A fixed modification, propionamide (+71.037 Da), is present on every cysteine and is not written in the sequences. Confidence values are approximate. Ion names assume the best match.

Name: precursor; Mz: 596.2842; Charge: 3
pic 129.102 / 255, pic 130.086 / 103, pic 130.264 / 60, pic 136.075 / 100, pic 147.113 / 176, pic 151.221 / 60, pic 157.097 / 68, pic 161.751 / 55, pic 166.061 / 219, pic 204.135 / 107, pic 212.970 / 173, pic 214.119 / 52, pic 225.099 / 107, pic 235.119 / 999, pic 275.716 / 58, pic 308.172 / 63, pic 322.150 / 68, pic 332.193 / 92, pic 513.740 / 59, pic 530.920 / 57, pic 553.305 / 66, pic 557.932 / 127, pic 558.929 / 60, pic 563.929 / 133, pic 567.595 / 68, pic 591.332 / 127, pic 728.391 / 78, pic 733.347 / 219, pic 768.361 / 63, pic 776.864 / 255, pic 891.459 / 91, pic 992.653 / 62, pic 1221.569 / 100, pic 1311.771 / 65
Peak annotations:
129.102 y1-H2O
130.086 y1-NH3
136.075 Y immonium
147.113 y1
225.099 int HS
235.119 b2
322.150 b3
563.929 y14+++
591.332 y5
728.391 y6
733.347 y12++
776.864 y13++
891.459 y7
1221.569 y10
Match: PHSPFDSQYHETTLK (prob. 0.99)
Modifications: none
Elemental formula: C80H115N21O26
Calculated mass: 1785.8322 Da
Error: -0.8 ppm
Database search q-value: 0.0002
Protein: Lysophosphatidic acid phosphatase type 6 (ACP6, A6H757)
Location: 103-117
Measured neutral mass: 1785.831 Da
Stretches of unproven order: P4-F5, D6-Q8, E11-L14

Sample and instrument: The sample material stems from Bos taurus. Sample conditions: strain: German Holstein; material: kidney cortex and medulla; medium: total mixed ration, 15% crude protein. Digestion protease: trypsin. Spectrometer: Q Exactive HF.